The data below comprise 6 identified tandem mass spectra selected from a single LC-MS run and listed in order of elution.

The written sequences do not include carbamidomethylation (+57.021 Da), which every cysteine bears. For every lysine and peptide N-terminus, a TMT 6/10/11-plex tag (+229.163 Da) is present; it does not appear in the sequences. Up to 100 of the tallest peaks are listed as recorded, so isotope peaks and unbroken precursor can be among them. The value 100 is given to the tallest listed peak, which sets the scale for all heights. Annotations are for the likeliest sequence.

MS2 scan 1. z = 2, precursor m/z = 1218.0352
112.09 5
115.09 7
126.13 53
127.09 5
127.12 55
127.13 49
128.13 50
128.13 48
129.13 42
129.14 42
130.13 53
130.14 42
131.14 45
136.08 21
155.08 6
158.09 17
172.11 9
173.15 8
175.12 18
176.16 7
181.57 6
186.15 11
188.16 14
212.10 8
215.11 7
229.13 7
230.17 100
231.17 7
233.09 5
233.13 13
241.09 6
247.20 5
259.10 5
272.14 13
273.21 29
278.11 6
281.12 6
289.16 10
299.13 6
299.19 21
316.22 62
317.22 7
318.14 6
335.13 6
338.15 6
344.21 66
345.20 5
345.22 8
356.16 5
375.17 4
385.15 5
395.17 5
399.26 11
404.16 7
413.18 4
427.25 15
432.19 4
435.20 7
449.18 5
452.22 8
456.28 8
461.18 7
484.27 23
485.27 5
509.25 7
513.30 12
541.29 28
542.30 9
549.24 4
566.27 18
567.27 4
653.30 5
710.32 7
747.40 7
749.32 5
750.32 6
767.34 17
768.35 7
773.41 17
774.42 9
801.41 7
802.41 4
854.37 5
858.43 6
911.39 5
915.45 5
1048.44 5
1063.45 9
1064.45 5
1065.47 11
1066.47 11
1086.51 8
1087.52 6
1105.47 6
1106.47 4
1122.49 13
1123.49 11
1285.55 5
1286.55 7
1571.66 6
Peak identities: 112.09 immonium R-NH3, 126.13 reporter, 127.12 reporter, 127.13 reporter, 128.13 reporter, 128.13 reporter, 129.13 reporter, 129.14 reporter, 130.13 reporter, 130.14 reporter, 131.14 reporter, 136.08 immonium Y, 158.09 y1-NH3, 175.12 y1, 212.10 internal GGP, 215.11 y2-NH3, 230.17 tag ion, 231.17 tag ion+i, 259.10 internal GGSG, 272.14 y3-NH3, 278.11 internal YGG, 289.16 y3, 299.13 internal PGGS, 316.22 a1, 317.22 a1+i, 318.14 internal GPY, 335.13 internal GNY, 344.21 b1, 345.22 b1+i, 356.16 internal PGGSG, 375.17 internal GGPY, 413.18 internal PGGSGG, 427.25 b2-CH4SO, 432.19 internal NYGP, 435.20 y4-NH3, 452.22 y4, 484.27 b3-CH4SO, 485.27 b3-CH4SO+i, 509.25 y5, 541.29 b4-CH4SO, 542.30 b4-CH4SO+i, 549.24 y6-NH3, 566.27 y6, 567.27 y6+i, 653.30 y7, 710.32 y8, 750.32 y9-NH3, 767.34 y9, 768.35 y9+i, 801.41 b6-CH4SO, 802.41 b6-CH4SO+i, 854.37 y10, 858.43 b7-CH4SO, 911.39 y11, 915.45 b8-CH4SO, 1048.44 y13-NH3, 1065.47 y13, 1066.47 y13+i, 1086.51 b10-CH4SO, 1087.52 b10-CH4SO+i, 1105.47 y14-NH3, 1106.47 y14-NH3+i, 1122.49 y14, 1123.49 y14+i, 1285.55 y15, 1286.55 y15+i
Proposed peptide: NM[Oxidation]GGPYGGGNYGPGGSGGSGGYGGR, 99%
Cleavages seen: 14 of 24
Protein: Heterogeneous nuclear ribonucleoproteins A2/B1 (Hnrnpa2b1, O88569)

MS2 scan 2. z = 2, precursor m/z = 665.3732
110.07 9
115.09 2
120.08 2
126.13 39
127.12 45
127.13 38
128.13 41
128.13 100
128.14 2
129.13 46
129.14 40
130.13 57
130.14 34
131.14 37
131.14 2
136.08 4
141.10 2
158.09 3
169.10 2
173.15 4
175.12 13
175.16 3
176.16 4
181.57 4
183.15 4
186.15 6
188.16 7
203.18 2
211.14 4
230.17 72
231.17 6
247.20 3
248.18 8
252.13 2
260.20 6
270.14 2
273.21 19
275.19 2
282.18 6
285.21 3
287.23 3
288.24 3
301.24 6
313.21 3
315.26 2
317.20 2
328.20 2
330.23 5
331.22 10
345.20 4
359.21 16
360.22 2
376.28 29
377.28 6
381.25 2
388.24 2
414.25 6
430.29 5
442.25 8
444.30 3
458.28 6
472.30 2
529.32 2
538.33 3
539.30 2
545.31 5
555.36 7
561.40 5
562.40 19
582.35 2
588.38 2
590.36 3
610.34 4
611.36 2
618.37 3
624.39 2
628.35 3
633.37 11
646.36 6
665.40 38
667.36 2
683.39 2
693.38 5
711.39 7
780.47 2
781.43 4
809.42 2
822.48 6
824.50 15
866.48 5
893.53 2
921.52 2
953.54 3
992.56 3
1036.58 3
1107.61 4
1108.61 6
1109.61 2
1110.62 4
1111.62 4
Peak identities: 126.13 reporter, 127.12 reporter, 127.13 reporter, 128.13 reporter, 128.13 reporter, 128.14 reporter, 129.13 reporter, 129.14 reporter, 130.13 reporter, 130.14 reporter, 131.14 reporter, 131.14 reporter, 158.09 y1-NH3, 175.12 y1, 230.17 tag ion, 231.17 tag ion+i, 328.20 y3-NH3, 442.25 b2-CH4SO, 538.33 y5-NH3, 539.30 b3-CH4SO, 555.36 y5, 610.34 b4-CH4SO, 633.37 p-CH4SO(2+), 711.39 b5-CH4SO, 824.50 y8, 921.52 b7-CH4SO, 953.54 y9, 992.56 b8-CH4SO
Proposed peptide: M[Oxidation]EPATPLAVR, 90%
Cleavages seen: 4 of 9
Protein: Rab3 GTPase-activating protein non-catalytic subunit (Rab3gap2, Q8BMG7)

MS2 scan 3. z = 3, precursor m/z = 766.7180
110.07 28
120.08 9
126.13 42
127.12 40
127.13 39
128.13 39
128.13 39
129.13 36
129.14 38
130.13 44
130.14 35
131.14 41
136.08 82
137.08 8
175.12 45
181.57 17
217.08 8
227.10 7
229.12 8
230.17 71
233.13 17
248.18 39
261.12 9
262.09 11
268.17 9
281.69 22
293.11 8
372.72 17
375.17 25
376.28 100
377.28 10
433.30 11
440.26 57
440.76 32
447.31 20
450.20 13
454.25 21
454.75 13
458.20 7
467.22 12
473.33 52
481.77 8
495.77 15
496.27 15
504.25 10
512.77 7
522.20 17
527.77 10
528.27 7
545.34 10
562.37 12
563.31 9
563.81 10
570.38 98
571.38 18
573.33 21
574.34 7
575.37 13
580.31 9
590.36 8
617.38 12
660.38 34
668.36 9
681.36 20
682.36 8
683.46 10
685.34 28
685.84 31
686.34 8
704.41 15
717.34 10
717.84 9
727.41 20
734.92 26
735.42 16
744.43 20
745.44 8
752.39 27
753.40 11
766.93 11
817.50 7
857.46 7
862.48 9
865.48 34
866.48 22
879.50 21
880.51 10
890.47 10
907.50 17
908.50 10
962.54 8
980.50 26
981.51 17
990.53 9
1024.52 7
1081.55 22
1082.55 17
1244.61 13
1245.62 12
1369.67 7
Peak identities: 120.08 immonium F, 126.13 reporter, 127.12 reporter, 127.13 reporter, 128.13 reporter, 128.13 reporter, 129.13 reporter, 129.14 reporter, 130.13 reporter, 130.14 reporter, 131.14 reporter, 136.08 immonium Y, 137.08 immonium Y+i, 175.12 y1, 230.17 tag ion, 372.72 b5(2+), 450.20 y3-NH3, 454.25 b6(2+), 454.75 b6(2+)+i, 467.22 y3, 527.77 b7(2+), 528.27 b7(2+)+i, 562.37 a3, 573.33 b3-NH3, 574.34 b3-NH3+i, 580.31 y4, 590.36 b3, 681.36 y5, 682.36 y5+i, 717.34 b10(2+), 717.84 b10(2+)+i, 727.41 b5-NH3, 744.43 b5, 745.44 b5+i, 752.39 y6, 753.40 y6+i, 865.48 y7, 866.48 y7+i, 879.50 a6, 880.51 a6+i, 890.47 b6-NH3, 907.50 b6, 908.50 b6+i, 980.50 y8, 981.51 y8+i, 990.53 b7-CH4SO, 1081.55 y9, 1082.55 y9+i, 1244.61 y10, 1245.62 y10+i, 1369.67 b10-CH4SO
Proposed peptide: RGFPGYM[Oxidation]YTDLATIYER, 99%
Cleavages seen: 12 of 16

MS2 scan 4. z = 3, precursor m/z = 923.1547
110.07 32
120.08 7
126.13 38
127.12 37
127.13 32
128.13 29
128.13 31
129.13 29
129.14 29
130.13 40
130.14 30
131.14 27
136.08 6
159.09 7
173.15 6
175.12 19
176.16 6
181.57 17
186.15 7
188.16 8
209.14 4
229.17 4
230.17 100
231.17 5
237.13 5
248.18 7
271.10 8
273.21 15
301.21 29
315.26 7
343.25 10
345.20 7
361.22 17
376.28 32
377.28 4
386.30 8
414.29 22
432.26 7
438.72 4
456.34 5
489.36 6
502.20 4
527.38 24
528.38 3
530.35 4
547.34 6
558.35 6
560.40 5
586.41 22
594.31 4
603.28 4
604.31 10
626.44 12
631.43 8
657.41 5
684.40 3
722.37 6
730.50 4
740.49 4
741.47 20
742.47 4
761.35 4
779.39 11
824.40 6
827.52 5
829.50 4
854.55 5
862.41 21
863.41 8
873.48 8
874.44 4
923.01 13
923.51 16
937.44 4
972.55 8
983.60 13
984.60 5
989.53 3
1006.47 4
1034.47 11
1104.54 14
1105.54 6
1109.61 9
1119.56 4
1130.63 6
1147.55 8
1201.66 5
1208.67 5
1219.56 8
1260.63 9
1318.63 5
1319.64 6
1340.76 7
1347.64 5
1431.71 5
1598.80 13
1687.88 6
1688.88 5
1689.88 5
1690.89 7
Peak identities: 110.07 immonium H, 126.13 reporter, 127.12 reporter, 127.13 reporter, 128.13 reporter, 128.13 reporter, 129.13 reporter, 129.14 reporter, 130.13 reporter, 130.14 reporter, 131.14 reporter, 136.08 immonium Y, 175.12 y1, 230.17 tag ion, 231.17 tag ion+i, 594.31 b3, 722.37 b4, 779.39 b5, 873.48 y8, 972.55 y9, 989.53 b7, 1109.61 y10, 1208.67 y11, 1319.64 a10, 1347.64 b10
Proposed peptide: YSNQGPLENDLVVHVALVAESQR, 90%
Cleavages seen: 10 of 22
Protein: Phosphorylase b kinase regulatory subunit beta (Phkb, Q7TSH2)
Another precursor seems to contribute: ILAVNSVGLEDVM[Oxidation]HEDAVAALK, charge 3, m/z 923.51; its peaks: 376.28 y1, 456.34 b2, 489.36 y2, 527.38 b3, 560.40 y3, 626.44 b4, 631.43 y4, 730.50 y5, 740.49 b5, 827.52 b6, 983.60 b8, 1340.76 b11

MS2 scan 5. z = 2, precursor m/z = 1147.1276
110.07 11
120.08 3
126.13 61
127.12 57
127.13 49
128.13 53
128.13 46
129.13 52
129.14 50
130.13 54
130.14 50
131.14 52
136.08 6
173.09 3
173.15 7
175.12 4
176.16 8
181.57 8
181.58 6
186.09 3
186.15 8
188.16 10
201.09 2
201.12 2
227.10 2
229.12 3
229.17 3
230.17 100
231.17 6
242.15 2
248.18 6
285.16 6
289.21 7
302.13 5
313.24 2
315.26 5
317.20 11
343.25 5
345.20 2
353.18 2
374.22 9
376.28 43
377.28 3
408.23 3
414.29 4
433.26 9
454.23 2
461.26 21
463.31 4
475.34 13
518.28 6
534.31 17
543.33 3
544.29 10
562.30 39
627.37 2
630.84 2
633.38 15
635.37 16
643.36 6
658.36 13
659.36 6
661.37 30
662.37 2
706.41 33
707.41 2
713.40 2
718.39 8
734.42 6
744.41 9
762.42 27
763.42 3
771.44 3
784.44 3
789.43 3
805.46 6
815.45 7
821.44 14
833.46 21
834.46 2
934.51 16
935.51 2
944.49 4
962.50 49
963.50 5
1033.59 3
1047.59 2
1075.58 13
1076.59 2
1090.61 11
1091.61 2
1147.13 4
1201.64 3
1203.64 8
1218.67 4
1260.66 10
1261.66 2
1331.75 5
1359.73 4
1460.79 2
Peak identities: 126.13 reporter, 127.12 reporter, 127.13 reporter, 128.13 reporter, 128.13 reporter, 129.13 reporter, 129.14 reporter, 130.13 reporter, 130.14 reporter, 131.14 reporter, 173.09 internal TA, 186.09 internal QG, 201.09 internal AE, 201.12 internal TV, 229.12 internal ID, 230.17 tag ion, 231.17 tag ion+i, 242.15 internal IQ, 285.16 internal QGV, 289.21 a1, 302.13 internal TAE, 317.20 b1, 374.22 b2, 376.28 y1, 377.28 y1+i, 433.26 a3, 461.26 b3, 475.34 y2, 534.31 a4, 544.29 b4-H2O, 562.30 b4, 633.38 a5, 635.37 y3, 643.36 b5-H2O, 661.37 b5, 662.37 b5+i, 706.41 y4, 707.41 y4+i, 734.42 a6, 744.41 b6-H2O, 762.42 b6, 763.42 b6+i, 805.46 a7, 815.45 b7-H2O, 821.44 y5, 833.46 b7, 834.46 b7+i, 934.51 y6, 935.51 y6+i, 944.49 b8-H2O, 962.50 b8, 963.50 b8+i, 1033.59 y7, 1047.59 a9, 1075.58 b9, 1076.59 b9+i, 1090.61 y8, 1091.61 y8+i, 1147.13 p(2+), 1201.64 y9-NH3, 1203.64 b10, 1218.67 y9, 1260.66 b11, 1261.66 b11+i, 1331.75 y10, 1359.73 b12, 1460.79 y11
Proposed peptide: SGSTVTAEIQGVIDACVK, 99%
Cleavages seen: 17 of 17
Protein: AP-3 complex subunit mu-2 (Ap3m2, Q8R2R9)

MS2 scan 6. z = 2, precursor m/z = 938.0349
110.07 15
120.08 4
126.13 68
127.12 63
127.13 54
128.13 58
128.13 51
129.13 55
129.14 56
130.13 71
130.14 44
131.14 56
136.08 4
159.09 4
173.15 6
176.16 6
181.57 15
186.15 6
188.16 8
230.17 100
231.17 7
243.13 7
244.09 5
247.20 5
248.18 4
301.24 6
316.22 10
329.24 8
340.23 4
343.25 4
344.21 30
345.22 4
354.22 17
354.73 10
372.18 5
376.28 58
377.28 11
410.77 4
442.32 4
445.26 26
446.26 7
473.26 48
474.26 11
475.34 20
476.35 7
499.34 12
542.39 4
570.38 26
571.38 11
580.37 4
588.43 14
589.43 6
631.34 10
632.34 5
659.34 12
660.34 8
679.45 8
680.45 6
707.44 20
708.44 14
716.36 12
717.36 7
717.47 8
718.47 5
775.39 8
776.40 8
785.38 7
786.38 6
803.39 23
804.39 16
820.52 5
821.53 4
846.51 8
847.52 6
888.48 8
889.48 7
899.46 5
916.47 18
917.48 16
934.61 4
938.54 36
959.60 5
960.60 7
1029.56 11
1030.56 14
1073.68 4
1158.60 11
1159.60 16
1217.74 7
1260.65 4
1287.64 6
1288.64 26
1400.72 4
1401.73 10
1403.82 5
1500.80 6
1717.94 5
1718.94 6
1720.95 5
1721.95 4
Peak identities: 126.13 reporter, 127.12 reporter, 127.13 reporter, 128.13 reporter, 128.13 reporter, 129.13 reporter, 129.14 reporter, 130.13 reporter, 130.14 reporter, 131.14 reporter, 159.09 immonium W, 230.17 tag ion, 231.17 tag ion+i, 243.13 internal LE, 316.22 a1, 344.21 b1, 345.22 b1+i, 372.18 internal LEE, 376.28 y1, 377.28 y1+i, 445.26 a2, 446.26 a2+i, 473.26 b2, 474.26 b2+i, 475.34 y2, 476.35 y2+i, 580.37 y8(2+), 588.43 y3, 589.43 y3+i, 631.34 a3, 632.34 a3+i, 659.34 b3, 660.34 b3+i, 716.36 b4, 717.36 b4+i, 717.47 y4, 718.47 y4+i, 775.39 a5, 785.38 b5-H2O, 786.38 b5-H2O+i, 803.39 b5, 804.39 b5+i, 846.51 y5, 847.52 y5+i, 888.48 a6, 889.48 a6+i, 916.47 b6, 917.48 b6+i, 959.60 y6, 1029.56 b7, 1030.56 b7+i, 1158.60 b8, 1287.64 b9, 1400.72 b10
Proposed peptide: NEWGSLLEELVK, 99%
Cleavages seen: 11 of 11
Protein: ATP-dependent 6-phosphofructokinase, liver type (Pfkl, P12382)

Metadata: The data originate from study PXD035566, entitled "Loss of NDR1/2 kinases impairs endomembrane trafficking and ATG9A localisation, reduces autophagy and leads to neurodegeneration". Origin (species): Mus musculus. Sample details: strain: C57BL/6J background; material: hippocampus; time: postnatal day 20; extract: total proteome (phospho-enrichment flow-through), high-pH reversed-phase fraction; tmt mix: 5 control and 5 Ndr1/2 double knockout hippocampi; fraction: high-pH fraction 4. Proteins were digested with trypsin. How were the spectra acquired? On Orbitrap Eclipse, using HCD.